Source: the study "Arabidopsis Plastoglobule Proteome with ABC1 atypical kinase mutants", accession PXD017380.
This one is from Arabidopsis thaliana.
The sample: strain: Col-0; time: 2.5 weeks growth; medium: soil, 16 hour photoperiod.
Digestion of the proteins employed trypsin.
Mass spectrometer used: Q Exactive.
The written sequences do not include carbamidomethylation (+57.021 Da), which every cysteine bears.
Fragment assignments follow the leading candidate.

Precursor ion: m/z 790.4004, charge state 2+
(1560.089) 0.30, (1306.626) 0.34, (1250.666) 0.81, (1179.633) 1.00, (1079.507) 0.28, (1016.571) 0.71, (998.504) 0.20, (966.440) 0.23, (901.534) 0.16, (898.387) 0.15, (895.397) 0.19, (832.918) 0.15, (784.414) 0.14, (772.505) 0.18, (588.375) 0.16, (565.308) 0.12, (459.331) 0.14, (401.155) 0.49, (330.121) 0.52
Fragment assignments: y4 = 459.331, y5 = 588.375, y7 = 772.505, y8 = 901.534, y9 = 1016.571, y10 = 1179.633, y11 = 1250.666
Best match: (ac)-GTEAYDEAIEALKK
Probability correct: 99%
Modifications: acetylation on the N-terminus
Mass error: +5.4 ppm
Share of listed intensity explained: 50%
Bond coverage: 7 of 13
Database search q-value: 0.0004
Order not fixed by the main ion series: G1-E3, A8-I9, A11-K14